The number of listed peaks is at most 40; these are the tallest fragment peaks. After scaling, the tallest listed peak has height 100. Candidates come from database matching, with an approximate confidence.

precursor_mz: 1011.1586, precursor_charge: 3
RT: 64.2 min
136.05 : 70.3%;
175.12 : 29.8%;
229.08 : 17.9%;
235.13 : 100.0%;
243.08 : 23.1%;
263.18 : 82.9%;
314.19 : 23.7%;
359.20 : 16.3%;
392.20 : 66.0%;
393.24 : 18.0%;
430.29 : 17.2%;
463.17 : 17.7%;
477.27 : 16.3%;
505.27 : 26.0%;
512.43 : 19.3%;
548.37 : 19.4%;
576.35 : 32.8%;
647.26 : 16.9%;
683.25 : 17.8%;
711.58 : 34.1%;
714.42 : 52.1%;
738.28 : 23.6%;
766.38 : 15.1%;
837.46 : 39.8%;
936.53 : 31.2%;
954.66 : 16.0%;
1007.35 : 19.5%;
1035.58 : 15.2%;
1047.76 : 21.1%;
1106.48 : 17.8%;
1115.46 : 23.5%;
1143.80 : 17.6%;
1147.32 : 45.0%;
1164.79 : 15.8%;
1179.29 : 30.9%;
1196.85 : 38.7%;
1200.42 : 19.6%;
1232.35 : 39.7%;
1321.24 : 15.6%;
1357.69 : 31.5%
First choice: YVELAVAQADSGAHVVGPSGM(ox)M(ox)DGQVAAIR (90%)
Modifications: oxidation on M21 and oxidation on M22 | Cleavages seen: 11 of 29 | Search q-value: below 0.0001 | Taxon: Mycolicibacterium smegmatis
Matched peaks: 175.12 = y1, 359.20 = y3, 430.29 = y4, 714.42 = y7, 711.58 = y14^2, 1143.80 = y23^2, 1179.29 = y24^2, 263.18 = b2, 392.20 = b3, 505.27 = b4, 576.35 = b5, 1106.48 = y10-NH3, 235.13 = a2, 477.27 = a4, 548.37 = a5, 136.05 = Y immonium, 393.24 = b3 M+1

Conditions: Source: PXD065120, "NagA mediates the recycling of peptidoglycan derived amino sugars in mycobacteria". Taxonomy: Mycolicibacterium smegmatis. Whole-cell proteomics of Mycobacterium smegmatis wild type and a nagA deletion mutant grown in 7H9 medium to mid-exponential phase. The study asks how loss of the GlcNAc-6-P deacetylase NagA changes cell wall related protein abundance. Recorded for this sample: material: whole cells; medium: Middlebrook 7H9; time: mid-exponential phase (OD600 0.8); genotype: wild type. Enzyme used for proteolysis: trypsin. The instrument was Orbitrap Fusion. Expect fragment mass errors of up to 0.5 m/z.